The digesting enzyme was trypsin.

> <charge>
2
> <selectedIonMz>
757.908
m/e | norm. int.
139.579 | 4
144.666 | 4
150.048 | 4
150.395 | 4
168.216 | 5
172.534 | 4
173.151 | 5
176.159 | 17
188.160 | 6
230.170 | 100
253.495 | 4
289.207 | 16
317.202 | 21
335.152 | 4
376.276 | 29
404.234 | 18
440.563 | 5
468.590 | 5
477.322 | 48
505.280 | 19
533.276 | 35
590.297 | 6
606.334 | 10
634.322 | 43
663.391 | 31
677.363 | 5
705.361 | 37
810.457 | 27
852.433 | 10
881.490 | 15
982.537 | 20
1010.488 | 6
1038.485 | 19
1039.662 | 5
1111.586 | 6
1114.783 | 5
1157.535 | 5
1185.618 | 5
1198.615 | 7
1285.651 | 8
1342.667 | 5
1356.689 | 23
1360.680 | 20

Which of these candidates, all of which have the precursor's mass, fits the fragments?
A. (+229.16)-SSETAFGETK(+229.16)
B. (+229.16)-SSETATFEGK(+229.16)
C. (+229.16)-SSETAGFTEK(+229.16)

Option A. Count of matched b and y ions: 15 for A, 11 for B and 12 for C.

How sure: almost certain, 99%
Fragment annotation: y1+ = 376.276, y2+ = 477.322, y4+ = 663.391, y5+ = 810.457, y6+ = 881.490, y7+ = 982.537, y8+ = 1111.586, y9+ = 1198.615, b1+ = 317.202, b2+ = 404.234, b3+ = 533.276, b4+ = 634.322, b5+ = 705.361, b6+ = 852.433, b8+ = 1038.485, a1+ = 289.207, a3+ = 505.280, a5+ = 677.363, intact tag = 230.170